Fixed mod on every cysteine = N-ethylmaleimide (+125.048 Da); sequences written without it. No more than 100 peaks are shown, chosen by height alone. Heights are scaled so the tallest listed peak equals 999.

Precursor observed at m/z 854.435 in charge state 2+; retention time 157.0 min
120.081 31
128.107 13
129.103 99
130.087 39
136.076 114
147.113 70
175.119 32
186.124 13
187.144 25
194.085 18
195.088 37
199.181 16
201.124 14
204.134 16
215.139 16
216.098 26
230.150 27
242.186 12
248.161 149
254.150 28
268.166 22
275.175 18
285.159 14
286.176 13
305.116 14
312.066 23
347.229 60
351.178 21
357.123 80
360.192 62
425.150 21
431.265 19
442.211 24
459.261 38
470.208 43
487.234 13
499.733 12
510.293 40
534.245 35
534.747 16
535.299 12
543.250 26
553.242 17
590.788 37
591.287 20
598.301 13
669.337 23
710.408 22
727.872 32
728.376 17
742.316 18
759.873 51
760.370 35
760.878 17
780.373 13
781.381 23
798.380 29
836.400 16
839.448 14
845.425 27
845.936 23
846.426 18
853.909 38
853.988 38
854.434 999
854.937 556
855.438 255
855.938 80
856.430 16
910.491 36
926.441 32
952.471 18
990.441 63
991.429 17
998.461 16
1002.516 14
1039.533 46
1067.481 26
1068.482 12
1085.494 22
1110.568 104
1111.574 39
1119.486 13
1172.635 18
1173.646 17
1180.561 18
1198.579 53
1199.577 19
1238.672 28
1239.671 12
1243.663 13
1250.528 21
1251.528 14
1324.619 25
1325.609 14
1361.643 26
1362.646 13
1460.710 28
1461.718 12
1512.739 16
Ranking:
#1 CQLKAEAESLYVTK, probability 0.99
Monoisotopic mass: 1706.8549 Da | Share of listed intensity explained: 75% | Backbone bonds with an ion: 12 of 13 | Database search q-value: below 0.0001 | Species: Drosophila melanogaster | Order not shown by the fragments: C1-Q2
Assigned peaks:
mz,ion
129.103,y(1)-H2O
130.087,y(1)-NH3
136.076,imm. Y
147.113,y(1)
201.124,int SL
230.150,y(2)-H2O
242.186,int LK
248.161,y(2)
347.229,y(3)
357.123,b(2)
442.211,a(3)
470.208,b(3)
499.733,b(8)²⁺
510.293,y(4)
534.245,b(9)-H2O²⁺
534.747,b(9)-H2O²⁺ iso1
543.250,b(9)²⁺
590.788,b(10)-H2O²⁺
591.287,b(10)-H2O²⁺ iso1
598.301,b(4)
669.337,b(5)
710.408,y(6)
780.373,b(6)-H2O
781.381,b(13)²⁺
798.380,b(6)
839.448,y(7)
845.425,precursor-H2O²⁺
854.434,precursor²⁺
854.937,precursor²⁺ iso1
855.438,precursor²⁺ iso2
855.938,precursor²⁺ iso3
910.491,y(8)
998.461,b(8)
1039.533,y(9)
1067.481,b(9)-H2O
1068.482,b(9)-H2O iso1
1085.494,b(9)
1110.568,y(10)
1111.574,y(10) iso1
1180.561,b(10)-H2O
1198.579,b(10)
1199.577,b(10) iso1
1238.672,y(11)
1239.671,y(11) iso1
1361.643,b(11)
1362.646,b(11) iso1
1460.710,b(12)
1461.718,b(12) iso1

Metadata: The sample originates from Drosophila melanogaster. Recorded for this sample: strain: S2R+; material: cells; genotype: control knockdown (lacZ dsRNA). Proteolysis was carried out with trypsin. Spectra from Q Exactive Plus, fragmentation method HCD.